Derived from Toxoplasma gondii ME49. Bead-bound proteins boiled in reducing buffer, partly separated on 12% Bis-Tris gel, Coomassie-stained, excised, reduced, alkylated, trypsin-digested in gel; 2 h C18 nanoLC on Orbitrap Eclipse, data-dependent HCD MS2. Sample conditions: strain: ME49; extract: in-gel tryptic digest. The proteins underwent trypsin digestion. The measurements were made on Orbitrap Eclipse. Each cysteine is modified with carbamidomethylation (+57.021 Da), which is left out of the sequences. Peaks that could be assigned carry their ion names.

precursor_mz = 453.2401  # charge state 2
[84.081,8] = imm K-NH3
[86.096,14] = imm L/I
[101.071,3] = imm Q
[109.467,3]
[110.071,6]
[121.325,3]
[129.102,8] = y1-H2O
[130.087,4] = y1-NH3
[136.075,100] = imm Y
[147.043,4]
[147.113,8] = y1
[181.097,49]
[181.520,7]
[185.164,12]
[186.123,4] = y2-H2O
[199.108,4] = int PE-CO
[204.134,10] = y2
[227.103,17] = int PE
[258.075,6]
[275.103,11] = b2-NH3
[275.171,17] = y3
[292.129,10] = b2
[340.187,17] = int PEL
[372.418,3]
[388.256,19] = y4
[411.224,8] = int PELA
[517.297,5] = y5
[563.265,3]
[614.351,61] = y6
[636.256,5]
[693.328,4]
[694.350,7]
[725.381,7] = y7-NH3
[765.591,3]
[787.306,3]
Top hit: YQPELAGK, secure
Modified residues: none; Monoisotopic mass: 904.4654 Da; Protein's organism: Toxoplasma gondii; Measured neutral mass: 904.466 Da